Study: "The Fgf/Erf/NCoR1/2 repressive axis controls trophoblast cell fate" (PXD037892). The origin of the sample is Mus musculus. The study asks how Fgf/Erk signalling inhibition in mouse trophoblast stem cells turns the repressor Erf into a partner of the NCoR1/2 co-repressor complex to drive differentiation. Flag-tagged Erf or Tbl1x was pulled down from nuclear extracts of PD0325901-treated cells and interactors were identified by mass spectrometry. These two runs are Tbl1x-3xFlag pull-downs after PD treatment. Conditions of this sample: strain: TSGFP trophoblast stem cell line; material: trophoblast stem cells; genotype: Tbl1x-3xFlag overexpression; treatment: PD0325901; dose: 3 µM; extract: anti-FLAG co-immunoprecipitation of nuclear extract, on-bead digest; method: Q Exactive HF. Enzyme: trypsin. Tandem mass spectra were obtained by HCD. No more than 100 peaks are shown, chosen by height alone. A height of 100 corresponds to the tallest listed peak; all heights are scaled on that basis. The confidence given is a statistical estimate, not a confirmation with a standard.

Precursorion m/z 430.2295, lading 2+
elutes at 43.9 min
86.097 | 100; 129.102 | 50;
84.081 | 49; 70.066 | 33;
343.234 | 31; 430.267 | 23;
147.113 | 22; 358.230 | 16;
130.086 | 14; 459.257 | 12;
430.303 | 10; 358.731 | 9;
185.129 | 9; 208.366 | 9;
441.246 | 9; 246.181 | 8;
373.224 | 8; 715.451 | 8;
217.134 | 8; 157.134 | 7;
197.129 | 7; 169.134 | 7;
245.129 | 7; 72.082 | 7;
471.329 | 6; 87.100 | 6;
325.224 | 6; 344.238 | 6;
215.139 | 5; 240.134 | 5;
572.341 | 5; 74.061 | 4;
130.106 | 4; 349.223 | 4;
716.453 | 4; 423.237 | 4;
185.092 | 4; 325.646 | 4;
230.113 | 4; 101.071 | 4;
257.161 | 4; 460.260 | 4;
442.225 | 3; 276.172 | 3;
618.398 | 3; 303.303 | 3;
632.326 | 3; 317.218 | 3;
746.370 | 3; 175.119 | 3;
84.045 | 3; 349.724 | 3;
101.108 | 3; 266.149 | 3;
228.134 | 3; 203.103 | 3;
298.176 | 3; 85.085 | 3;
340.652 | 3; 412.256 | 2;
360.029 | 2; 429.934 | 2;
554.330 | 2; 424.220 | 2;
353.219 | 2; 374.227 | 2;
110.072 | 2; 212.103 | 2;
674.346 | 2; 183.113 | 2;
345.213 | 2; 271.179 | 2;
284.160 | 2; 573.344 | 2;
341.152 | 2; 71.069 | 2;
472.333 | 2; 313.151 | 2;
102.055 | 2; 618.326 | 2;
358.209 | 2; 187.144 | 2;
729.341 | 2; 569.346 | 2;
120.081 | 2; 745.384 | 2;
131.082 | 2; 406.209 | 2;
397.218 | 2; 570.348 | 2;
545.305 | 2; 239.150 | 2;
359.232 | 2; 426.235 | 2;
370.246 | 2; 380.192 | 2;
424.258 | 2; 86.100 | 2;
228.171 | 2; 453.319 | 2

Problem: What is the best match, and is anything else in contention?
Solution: INAEDGLK (0.90)

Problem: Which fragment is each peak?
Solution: 84.045: Imm-E-H2O, 84.081: Imm-K-NH3, 85.085: Imm-K-NH3 13C, 86.097: Imm-L/I, 87.100: Imm-L/I 13C, 101.108: Imm-K, 102.055: Imm-E, 129.102: y1-H2O, 130.086: y1-NH3, 130.106: y1-H2O 13C, 147.113: y1, 228.134: b2, 271.179: a3, 317.218: y3, 632.326: y6, 729.341: y7-NH3, 746.370: y7
Probably co-isolated: KQTTLPFKPVK (3+), giving 246.181: y2, 257.161: b2, 343.234: y3, 358.209: b3, 459.257: b4, 471.329: y4, 572.341: b5, 618.398: y5, 715.451: y6